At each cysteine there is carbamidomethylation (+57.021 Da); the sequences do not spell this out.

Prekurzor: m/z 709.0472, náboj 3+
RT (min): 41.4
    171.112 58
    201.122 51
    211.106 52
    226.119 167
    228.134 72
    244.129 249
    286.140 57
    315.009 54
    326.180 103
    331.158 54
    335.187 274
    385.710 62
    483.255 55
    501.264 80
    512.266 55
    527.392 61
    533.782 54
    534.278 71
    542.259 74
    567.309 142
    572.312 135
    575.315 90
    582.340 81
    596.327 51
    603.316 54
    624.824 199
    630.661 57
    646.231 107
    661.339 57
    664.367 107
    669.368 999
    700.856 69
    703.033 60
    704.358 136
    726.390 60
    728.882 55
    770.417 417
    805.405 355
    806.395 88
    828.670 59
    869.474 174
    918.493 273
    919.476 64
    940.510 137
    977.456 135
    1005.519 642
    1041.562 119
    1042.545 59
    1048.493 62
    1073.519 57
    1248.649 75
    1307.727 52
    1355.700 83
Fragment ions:
y6: 572.31
y7 +P: 669.37
y7(2+): 335.19
y8 +T: 770.42
y8(2+): 385.71
y9 +V: 869.47
y10 +A: 940.51
y11 +T: 1041.56
b2 +IN: 228.13
b12: 1355.70
b13(2+) +T: 728.88
y3-NH3: 326.18
b2-NH3: 211.11
b5-NH3: 567.31
b9-H2O(2+): 533.78
b9-NH3(2+): 534.28
b18-H2O(2+): 918.49
p-H2O(3+): 703.03
int(VT): 201.12
int(DK): 244.13
Plausible peptides:
- INDKLENKETAVTPGTAAPR (prob. 90%)
Chemical formula: C90H153N27O32
Calculated mass: 2124.1175 Da
Precursor error: +1.1 ppm
Bonds covered: 7 of 19
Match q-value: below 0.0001
Source protein: Non-homologous end joining protein Ku (ku, A0ABN3Z7J4)
Position in protein: 221-240
Taxon: Bacillus atrophaeus
Precursor neutral mass: 2124.120 Da
Likely interfering peptide: AVDKSITEAEVTR, charge 2, m/z 709.88; its peaks: b2 171.11, b3 286.14, b5 501.26, y5 575.32, y6 704.36, y7 805.41, y9 1005.52

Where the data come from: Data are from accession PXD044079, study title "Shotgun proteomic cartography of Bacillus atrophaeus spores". Species: Bacillus atrophaeus ATCC 9372. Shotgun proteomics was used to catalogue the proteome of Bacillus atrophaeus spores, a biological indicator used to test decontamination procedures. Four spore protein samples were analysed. Sample details: strain: ATCC 9372; material: spores; extract: SDS-PAGE single band, trypsin digest. The protease used was trypsin. Instrument of acquisition: Q Exactive HF.